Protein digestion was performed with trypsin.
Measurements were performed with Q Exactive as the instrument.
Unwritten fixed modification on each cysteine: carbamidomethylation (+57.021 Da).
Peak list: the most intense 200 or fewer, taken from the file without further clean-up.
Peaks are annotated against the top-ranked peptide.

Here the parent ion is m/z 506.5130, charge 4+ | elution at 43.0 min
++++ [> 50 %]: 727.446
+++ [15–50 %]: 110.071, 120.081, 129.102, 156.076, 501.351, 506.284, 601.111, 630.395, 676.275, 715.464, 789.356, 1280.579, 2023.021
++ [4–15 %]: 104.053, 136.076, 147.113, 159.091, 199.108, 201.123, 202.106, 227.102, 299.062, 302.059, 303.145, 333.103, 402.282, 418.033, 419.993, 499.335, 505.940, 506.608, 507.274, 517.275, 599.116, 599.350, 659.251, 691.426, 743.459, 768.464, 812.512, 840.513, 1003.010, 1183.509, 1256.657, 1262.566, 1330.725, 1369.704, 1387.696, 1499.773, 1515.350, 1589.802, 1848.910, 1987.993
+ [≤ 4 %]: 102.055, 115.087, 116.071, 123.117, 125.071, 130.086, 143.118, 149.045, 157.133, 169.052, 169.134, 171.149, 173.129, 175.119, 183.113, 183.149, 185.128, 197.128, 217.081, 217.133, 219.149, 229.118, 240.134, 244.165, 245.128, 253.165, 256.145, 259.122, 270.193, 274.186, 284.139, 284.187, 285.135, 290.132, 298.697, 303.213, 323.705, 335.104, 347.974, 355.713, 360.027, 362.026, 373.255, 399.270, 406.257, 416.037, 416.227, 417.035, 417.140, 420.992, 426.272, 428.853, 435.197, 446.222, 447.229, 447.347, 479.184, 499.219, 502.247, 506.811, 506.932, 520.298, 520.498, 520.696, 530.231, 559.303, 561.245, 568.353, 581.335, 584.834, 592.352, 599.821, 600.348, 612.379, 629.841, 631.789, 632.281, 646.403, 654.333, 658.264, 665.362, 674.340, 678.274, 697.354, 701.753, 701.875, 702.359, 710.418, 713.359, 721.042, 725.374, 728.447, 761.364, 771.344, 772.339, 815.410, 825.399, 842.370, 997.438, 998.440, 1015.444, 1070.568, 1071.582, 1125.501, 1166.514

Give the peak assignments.
156.08 [y(1) +H]; 303.15 [y(2) +F]; 416.23 [y(3) +L]; 517.28 [y(4) +T]; 654.33 [y(5) +H]; 825.40 [y(7) +GN]; 997.44 [y(9) +GD]; 1280.58 [y(11) +PW]; 270.19 [b(2) +IR]; 499.34 [b(4) +TK]; 298.70 [b(5)++ +P]; 743.46 [b(6) +F]; 840.51 [b(7) +P]; 599.82 [b(10)++ +WGD]; 1369.70 [b(12) +GN]; 285.14 [y(2)-H2O]; 1262.57 [y(11)-H2O]; 631.79 [y(11)-H2O++]; 632.28 [y(11)-NH3++]; 253.17 [b(2)-NH3]; 1589.80 [b(14)-H2O]; 715.46 [a(6)]; 812.51 [a(7)]; 2023.02 [p]; 110.07 [imm. H]; 120.08 [imm. F]; 159.09 [imm. W]; 998.44 [y(9) 13C]

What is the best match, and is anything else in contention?
IRTKPFPWGDGNHTLFH
Est. probability: 99%

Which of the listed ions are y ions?
y1, y2, y3, y4, y5, y7, y9 and y11.

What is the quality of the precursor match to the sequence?
Theoretical m/z = 506.5129, thus error = +0.2 ppm.

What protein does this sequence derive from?
Cytochrome c oxidase subunit 6A1, mitochondrial (Cox6a1, P43024), residues 81 to 97.